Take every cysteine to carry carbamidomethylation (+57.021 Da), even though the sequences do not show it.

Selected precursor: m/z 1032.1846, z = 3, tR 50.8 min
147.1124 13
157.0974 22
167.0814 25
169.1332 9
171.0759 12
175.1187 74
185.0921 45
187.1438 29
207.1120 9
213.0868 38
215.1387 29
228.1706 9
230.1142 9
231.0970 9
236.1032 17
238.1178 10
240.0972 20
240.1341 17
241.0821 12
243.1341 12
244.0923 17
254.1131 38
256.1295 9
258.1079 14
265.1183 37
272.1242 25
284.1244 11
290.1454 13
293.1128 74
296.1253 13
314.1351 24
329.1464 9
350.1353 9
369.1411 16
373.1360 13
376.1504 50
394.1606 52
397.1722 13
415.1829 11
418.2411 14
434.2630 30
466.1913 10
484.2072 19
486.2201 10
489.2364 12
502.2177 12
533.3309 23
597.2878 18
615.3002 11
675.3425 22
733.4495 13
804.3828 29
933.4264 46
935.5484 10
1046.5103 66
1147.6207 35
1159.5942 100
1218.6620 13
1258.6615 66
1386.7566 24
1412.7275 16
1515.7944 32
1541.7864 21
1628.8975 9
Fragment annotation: 147.1124 = y1 +K, 434.2630 = y4 +SSI, 533.3309 = y5 +V, 733.4495 = y7 +SI, 935.5484 = y9 +TT, 1147.6207 = y11 +PD, 1218.6620 = y12 +A, 228.1706 = b2 +VK
Peptide: VKDQELQQEATTSPSSFAPDTTSIVSSIK (prob. 90%)
Modified residues: none; Precursor mass error: -1.1 ppm; Precursor neutral mass: 3093.532 Da; Order not shown by the fragments: V1-K2, D3-F17, P19-D20, S23-I24, S26-I28

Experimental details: Protein cleavage by trypsin. MS2 fragmentation method: HCD.